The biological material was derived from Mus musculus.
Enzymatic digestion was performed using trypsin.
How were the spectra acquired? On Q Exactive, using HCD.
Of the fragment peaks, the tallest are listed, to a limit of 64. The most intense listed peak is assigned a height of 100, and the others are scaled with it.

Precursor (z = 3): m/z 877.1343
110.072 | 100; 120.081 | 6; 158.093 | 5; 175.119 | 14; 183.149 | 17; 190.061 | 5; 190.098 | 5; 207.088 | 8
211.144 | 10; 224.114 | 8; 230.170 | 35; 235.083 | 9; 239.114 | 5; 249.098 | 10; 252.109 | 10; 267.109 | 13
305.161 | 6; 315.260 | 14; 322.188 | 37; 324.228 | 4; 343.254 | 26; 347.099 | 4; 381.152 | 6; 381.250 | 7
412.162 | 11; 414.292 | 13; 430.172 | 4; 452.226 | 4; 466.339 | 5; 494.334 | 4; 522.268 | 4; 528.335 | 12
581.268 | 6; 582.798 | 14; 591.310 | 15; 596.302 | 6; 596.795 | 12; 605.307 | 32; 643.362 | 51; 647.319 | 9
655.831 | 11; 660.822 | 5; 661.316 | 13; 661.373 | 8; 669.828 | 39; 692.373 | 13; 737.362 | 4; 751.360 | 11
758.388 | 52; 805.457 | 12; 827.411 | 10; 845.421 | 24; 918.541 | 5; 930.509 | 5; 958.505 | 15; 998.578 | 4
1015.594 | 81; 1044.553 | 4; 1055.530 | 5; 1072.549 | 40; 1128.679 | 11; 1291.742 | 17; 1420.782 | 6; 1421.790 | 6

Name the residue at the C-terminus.
R (arginine).

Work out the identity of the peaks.
175.119 is y1, 322.188 is y2, 522.268 is y4, 692.373 is y6, 805.457 is y7, 918.541 is y8, 1015.594 is y9, 1128.679 is y10, 1291.742 is y11, 1420.782 is y12, 343.254 is b1, 414.292 is b2, 528.335 is b3, 643.362 is b4, 758.388 is b5, 845.421 is b6, 958.505 is b7, 1072.549 is b8, 605.307 is b9++, 669.828 is b10++, 751.360 is b11++, 158.093 is y1-NH3, 305.161 is y2-NH3, 827.411 is b6-H2O, 1055.530 is b8-NH3, 596.302 is b9-H2O++, 596.795 is b9-NH3++, 660.822 is b10-H2O++, 661.316 is b10-NH3++, 315.260 is a1, 930.509 is a7, 1044.553 is a8, 183.149 is internal LP-CO, 211.144 is internal LP, 224.114 is internal NH-CO, 239.114 is internal HE-CO, 249.098 is internal HE-H2O, 252.109 is internal NH, 267.109 is internal HE, 324.228 is internal LPI, 381.152 is internal NHE, 381.250 is internal PILG, 412.162 is internal HEY-H2O, 430.172 is internal HEY, 452.226 is internal SLNH, 494.334 is internal PILGL, 110.072 is imm(H), 120.081 is imm(F), 230.170 is whole tag, 1421.790 is y12 13C

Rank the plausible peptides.
[TMT6plex]-IANDN[Deamidated]SLNHEYLPILGLAEFR
How sure: high, 99%

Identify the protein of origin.
Aspartate aminotransferase, cytoplasmic (Got1, P05201), residues 61 to 81.

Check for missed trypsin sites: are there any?
Missed sites: 0.